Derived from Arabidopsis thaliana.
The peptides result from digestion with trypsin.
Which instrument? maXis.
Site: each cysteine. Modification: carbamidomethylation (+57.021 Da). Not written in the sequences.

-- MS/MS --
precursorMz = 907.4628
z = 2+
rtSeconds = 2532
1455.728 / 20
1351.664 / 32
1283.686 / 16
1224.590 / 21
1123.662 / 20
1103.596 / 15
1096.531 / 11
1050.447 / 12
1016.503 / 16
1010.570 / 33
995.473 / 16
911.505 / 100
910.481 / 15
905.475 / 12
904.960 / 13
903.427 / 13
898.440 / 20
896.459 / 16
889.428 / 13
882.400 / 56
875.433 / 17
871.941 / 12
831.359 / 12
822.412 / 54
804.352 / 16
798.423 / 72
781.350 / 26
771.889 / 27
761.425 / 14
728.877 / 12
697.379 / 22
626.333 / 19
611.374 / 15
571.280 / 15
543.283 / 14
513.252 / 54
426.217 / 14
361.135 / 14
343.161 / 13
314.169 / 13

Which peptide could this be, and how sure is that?
AVTSGDCLVITALSHNR
Conf.: 0.99

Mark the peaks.
361.135 internal TSGD, 426.217 y3, 513.252 y4, 626.333 y5, 697.379 y6, 771.889 y14++, 798.423 y7, 804.352 b8, 822.412 y15++, 871.941 y16++, 875.433 a9, 903.427 b9, 911.505 y8, 1010.570 y9, 1016.503 b10, 1123.662 y10, 1283.686 y11, 1455.728 y13